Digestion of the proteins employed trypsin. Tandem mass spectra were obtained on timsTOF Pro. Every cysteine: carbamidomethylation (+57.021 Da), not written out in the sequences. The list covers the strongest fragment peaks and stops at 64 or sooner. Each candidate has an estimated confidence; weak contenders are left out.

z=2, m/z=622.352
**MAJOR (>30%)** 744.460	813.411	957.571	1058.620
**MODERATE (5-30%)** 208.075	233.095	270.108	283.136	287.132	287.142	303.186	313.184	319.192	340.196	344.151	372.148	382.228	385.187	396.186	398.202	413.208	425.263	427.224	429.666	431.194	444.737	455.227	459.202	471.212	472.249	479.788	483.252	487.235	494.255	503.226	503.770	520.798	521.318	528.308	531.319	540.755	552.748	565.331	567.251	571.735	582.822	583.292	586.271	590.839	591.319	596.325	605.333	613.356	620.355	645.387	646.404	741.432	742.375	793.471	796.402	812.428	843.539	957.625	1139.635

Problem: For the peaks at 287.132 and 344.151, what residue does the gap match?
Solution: The two peaks differ by 57.019; this matches glycine (G), residue mass 57.021.

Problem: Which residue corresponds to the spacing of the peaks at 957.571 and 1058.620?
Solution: Gap 101.049: threonine (T), residue mass 101.048.

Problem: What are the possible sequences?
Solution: NATGGVVNVITAK (0.99)

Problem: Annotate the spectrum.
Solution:
b(3)-NH3: 270.108
b(3): 287.132
internal VVN: 313.184
y(3): 319.192
b(4): 344.151
y(11)-H2O^2: 520.798
y(12)^2: 565.331
prec-H2O^2: 613.356
y(6): 645.387
y(7): 744.460
b(9): 812.428
y(8): 843.539
y(10): 957.571
y(11): 1058.620

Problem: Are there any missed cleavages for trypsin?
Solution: No missed sites.

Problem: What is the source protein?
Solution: TonB-dependent receptor (CCNA_03263, A0A0H3CCQ2), residues 153 to 165.

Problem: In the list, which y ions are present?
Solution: y3, y6, y7, y8, y10, y11 and y12.